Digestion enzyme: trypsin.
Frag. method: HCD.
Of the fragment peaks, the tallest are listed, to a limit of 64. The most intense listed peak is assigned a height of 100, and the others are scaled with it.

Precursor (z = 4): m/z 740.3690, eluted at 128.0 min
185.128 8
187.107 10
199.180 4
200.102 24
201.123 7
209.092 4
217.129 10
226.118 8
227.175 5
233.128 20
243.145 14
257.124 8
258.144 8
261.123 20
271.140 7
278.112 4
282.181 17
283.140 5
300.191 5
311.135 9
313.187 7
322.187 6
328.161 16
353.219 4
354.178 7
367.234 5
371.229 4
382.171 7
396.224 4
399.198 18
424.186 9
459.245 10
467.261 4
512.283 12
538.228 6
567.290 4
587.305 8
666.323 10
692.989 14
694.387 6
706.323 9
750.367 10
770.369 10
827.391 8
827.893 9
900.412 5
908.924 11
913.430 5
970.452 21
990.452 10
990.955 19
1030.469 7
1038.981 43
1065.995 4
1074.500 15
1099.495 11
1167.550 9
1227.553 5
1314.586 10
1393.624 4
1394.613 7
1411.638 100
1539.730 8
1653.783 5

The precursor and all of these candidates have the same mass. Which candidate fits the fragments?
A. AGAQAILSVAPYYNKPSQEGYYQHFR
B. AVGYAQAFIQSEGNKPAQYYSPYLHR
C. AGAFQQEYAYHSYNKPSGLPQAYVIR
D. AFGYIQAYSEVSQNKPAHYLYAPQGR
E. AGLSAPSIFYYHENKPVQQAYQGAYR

The answer is AGAQAILSVAPYYNKPSQEGYYQHFR, option A.

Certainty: 99%
Peak assignments:
ion	m/z
int(AI)	185.128
int(SV)	187.107
int(IL-CO)	199.180
b3	200.102
int(LS)	201.123
int(IL)	227.175
int(PY-CO)	233.128
int(NK)	243.145
int(GAQ)	257.124
int(SVA)	258.144
int(PY)	261.123
int(AQA)	271.140
int(YN)	278.112
int(LSV-H2O)	282.181
int(LSV)	300.191
b4-NH3	311.135
int(QAI)	313.187
y2	322.187
b4	328.161
int(LSVA)	371.229
b5-NH3	382.171
b5	399.198
int(PYY)	424.186
y3	459.245
b6	512.283
int(PYYN)	538.228
y4	587.305
int(PYYNK)	666.323
y16 3+	692.989
b8-H2O	694.387
y11 2+	706.323
y5	750.367
y12 2+	770.369
y13 2+	827.391
y13 2+ iso1	827.893
y14-NH3 2+	900.412
y14 2+	908.924
y6	913.430
y7	970.452
y15 2+	990.452
y15 2+ iso1	990.955
y16-NH3 2+	1030.469
y16 2+	1038.981
y17-NH3 2+	1065.995
y17 2+	1074.500
y8	1099.495
y19 2+	1167.550
y9	1227.553
y10	1314.586
y11-H2O	1393.624
y11-NH3	1394.613
y11	1411.638
y12	1539.730
y13	1653.783